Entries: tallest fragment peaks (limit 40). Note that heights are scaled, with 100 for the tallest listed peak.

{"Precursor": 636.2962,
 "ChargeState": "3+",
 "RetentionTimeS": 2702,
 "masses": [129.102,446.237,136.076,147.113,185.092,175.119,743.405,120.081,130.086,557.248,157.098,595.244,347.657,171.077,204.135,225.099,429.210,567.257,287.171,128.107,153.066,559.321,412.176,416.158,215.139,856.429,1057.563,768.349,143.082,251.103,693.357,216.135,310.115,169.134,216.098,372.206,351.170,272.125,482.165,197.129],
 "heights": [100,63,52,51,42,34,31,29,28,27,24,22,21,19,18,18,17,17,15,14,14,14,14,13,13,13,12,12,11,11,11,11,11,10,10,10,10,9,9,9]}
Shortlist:
1. HSAFNHELNTYELM[Oxidation]GK	near certain, 99%
Molecular formula: C83H123N23O27S | Theoretical neutral mass: 1905.8679 Da | Precursor error: -0.6 ppm | Explained intensity: 48% | Bond coverage: 8 of 15 | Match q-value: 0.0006 | Source protein: Methyl-accepting chemotaxis protein (TDE_0072, Q73RL6) | Residues: 65-80 | Neutral mass: 1905.867 Da
Ions assigned:
120.081 Imm-F
129.102 y1-H2O
130.086 y1-NH3
136.076 Imm-Y
147.113 y1
204.135 y2
225.099 b2
287.171 y3-CH4SO
347.657 b6++
351.170 y3
412.176 b7++
429.210 y7++
557.248 b5
567.257 b10-H2O++

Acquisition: Organism(s): Treponema denticola ATCC 35405. SDS-PAGE for 6 min, in-gel trypsin digestion, Orbitrap (Q Exactive) LC-MS/MS, label-free quantification with MaxQuant. Sample details: strain: ATCC 35405. Enzyme: trypsin. Spectra from Q Exactive, fragmentation method HCD.